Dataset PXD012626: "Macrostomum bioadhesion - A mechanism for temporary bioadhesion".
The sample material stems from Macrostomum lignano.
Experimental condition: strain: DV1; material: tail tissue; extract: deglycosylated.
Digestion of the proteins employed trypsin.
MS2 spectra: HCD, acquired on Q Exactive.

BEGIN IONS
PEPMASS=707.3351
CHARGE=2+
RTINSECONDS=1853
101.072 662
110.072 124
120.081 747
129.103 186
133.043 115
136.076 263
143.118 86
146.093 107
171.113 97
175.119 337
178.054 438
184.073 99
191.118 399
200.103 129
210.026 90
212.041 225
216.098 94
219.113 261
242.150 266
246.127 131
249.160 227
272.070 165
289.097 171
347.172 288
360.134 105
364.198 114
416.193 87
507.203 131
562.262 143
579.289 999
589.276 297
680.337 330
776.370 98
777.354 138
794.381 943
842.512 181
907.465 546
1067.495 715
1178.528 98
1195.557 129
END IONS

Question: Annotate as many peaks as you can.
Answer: immonium Q (101.072); immonium F (120.081); immonium C(cam) (133.043); immonium Y (136.076); y1 (175.119); a2 (191.118); AQ internal (200.103); NT internal (216.098); b2 (219.113); QC[Carbamidomethyl] internal (289.097); b3 (347.172); AQC[Carbamidomethyl] internal (360.134); b4 (507.203); y5-NH3 (562.262); y5 (579.289); y10-H2O(2+) (589.276); y6 (680.337); y7-H2O (776.370); y7-NH3 (777.354); y7 (794.381); y8 (907.465); y9 (1067.495); y10-NH3 (1178.528); y10 (1195.557)

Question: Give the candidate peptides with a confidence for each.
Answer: FAQC[Carbamidomethyl]INTPGSYR [99%]

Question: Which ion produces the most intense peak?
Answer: The peak at m/z 579.289 is the ion y5, which here means the last 5 residues (PGSYR), charge 1+.